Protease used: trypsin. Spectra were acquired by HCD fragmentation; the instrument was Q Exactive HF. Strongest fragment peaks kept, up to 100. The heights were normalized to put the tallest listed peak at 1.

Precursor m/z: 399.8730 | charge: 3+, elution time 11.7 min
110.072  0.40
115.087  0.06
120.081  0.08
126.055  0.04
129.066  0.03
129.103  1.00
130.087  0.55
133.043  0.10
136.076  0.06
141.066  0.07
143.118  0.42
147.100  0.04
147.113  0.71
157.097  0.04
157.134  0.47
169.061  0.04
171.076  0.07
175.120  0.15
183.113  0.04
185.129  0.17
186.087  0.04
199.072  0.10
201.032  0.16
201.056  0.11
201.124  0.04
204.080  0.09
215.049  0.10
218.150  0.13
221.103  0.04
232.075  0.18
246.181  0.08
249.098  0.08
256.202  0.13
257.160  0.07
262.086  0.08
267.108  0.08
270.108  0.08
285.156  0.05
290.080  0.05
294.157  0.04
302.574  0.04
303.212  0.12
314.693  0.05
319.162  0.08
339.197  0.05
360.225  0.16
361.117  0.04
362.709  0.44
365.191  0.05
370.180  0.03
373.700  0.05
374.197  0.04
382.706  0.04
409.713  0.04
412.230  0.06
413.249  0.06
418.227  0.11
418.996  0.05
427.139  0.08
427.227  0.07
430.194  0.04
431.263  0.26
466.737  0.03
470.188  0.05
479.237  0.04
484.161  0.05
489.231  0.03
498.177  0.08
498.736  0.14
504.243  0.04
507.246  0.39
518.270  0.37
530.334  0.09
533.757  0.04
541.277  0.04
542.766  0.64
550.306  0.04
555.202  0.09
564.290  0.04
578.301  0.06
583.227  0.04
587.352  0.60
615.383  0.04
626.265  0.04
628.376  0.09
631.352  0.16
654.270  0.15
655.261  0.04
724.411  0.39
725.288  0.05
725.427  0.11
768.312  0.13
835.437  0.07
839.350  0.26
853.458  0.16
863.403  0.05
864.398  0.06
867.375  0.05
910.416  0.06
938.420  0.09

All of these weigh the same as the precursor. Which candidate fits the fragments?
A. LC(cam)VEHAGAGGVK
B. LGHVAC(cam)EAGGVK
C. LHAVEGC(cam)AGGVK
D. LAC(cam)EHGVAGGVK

D; LAC(cam)EHGVAGGVK. Ion matches (b and y): 5 for A, 5 for B, 6 for C and 13 for D.

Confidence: 0.99
Peak labels: 110.072: imm. H, 129.066: int AG, 129.103: y1-H2O, 130.087: y1-NH3, 133.043: imm. C(cam), 147.113: y1, 157.097: int GV, 157.134: a2, 185.129: b2, 186.087: int AGG, 204.080: int AC(cam)-CO, 232.075: int AC(cam), 246.181: y2, 249.098: int EH-H2O, 262.086: int C(cam)E-CO, 267.108: int EH, 285.156: y9+++, 290.080: int C(cam)E, 294.157: int HGV, 360.225: y4, 361.117: int AC(cam)E, 362.709: y8++, 365.191: int HGVA, 418.227: y9-H2O++, 427.139: int C(cam)EH, 427.227: y9++, 431.263: y5, 484.161: int C(cam)EHG, 498.177: int AC(cam)EH, 498.736: y10-NH3++, 507.246: y10++, 530.334: y6, 533.757: y11-H2O++, 542.766: y11++, 587.352: y7, 724.411: y8, 835.437: y9-H2O, 853.458: y9